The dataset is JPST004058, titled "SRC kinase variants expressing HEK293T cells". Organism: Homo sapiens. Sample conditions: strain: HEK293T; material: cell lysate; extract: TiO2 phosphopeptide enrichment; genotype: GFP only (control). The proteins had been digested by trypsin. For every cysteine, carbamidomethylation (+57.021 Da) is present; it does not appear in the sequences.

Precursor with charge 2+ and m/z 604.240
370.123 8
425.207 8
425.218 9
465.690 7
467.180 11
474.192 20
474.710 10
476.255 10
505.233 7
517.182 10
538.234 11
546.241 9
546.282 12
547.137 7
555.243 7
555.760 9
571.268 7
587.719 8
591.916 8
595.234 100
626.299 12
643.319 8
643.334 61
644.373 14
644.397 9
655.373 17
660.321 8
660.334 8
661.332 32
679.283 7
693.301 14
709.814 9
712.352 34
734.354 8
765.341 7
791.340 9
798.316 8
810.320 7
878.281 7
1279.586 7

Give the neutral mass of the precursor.
The neutral mass is 1206.465 Da, from (m/z − 1.00728) × 2.

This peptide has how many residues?
Residue count: 9.

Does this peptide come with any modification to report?
Yes, the peptide bears phosphorylation on S4.

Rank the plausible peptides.
EMHS(+79.97)PGQWR (confidence 99%)

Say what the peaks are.
425.21  y7-H3PO4++
465.69  y7-NH3++
474.19  y7++
517.18  b8++
546.28  y4
547.14  b4-H2O
555.24  precursor-H3PO4++
595.23  precursor-H2O++
626.30  y5-NH3
643.33  y5
712.35  y6-H3PO4
810.32  y6

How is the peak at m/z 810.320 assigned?
Identity of m/z 810.320: y6 - the last 6 residues (SPGQWR), charge 1+.